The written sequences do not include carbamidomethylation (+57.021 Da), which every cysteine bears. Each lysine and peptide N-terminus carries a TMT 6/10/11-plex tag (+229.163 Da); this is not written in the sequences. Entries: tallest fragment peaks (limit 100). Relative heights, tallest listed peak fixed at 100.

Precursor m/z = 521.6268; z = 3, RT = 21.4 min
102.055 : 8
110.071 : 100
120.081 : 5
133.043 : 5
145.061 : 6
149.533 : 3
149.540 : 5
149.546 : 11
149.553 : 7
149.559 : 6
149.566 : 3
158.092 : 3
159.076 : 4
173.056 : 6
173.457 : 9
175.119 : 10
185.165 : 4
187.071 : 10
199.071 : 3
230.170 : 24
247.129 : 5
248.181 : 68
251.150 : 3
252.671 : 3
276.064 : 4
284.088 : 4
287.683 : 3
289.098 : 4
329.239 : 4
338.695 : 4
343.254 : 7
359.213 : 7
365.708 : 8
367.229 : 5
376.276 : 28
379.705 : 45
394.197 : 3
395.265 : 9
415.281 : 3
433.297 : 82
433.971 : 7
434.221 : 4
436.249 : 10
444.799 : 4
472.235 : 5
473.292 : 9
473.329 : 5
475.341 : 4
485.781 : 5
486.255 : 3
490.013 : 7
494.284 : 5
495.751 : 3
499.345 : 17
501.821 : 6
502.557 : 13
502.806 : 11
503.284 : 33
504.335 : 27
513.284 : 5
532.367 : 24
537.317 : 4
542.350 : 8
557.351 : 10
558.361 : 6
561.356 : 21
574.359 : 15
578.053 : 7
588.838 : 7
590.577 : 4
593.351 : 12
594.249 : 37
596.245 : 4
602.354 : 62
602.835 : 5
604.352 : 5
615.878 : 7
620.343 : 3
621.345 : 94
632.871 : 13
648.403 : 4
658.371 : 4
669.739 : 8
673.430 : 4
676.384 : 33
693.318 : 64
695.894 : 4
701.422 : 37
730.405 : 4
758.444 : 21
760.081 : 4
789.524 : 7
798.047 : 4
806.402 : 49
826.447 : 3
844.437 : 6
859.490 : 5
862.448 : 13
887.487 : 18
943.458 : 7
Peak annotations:
- y2, 433.297
- b3, 602.354
- b4, 701.422
- y5, 676.384
- b2, 503.284
- y1, 376.276
- y3, 504.335
- cleaved tag, 230.170
- b5, 758.444
- y4, 561.356
- b6, 887.487
- a3, 574.359
- y7, 862.448
- immonium E, 102.055
- b1, 343.254
- y7-H2O, 844.437
- immonium C(cam), 133.043
- a6, 859.490
- a4, 673.430
- y5 2+, 338.695
- y3 2+, 252.671
Potential peptides:
1. ICVVGEN(deam)GAGK | 99%
Modified residues: deamidation on N7
Chemical formula: C61[13C]8H117N15[15N]2O21S
Calculated monoisotopic mass: 1561.8540 Da
Backbone bonds with an ion: 10 of 10
From protein: ATP-binding cassette sub-family F member 3 (ABCF3, Q9NUQ8)
Observed mass: 1561.859 Da

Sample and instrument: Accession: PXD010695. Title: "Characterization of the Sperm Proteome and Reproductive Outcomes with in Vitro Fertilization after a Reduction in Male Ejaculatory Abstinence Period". Derived from Homo sapiens. Recorded for this sample: material: sperm from semen; clinical group: normal. The protease here was trypsin. The fragmentation method was HCD, and the measurements were made on Orbitrap Fusion.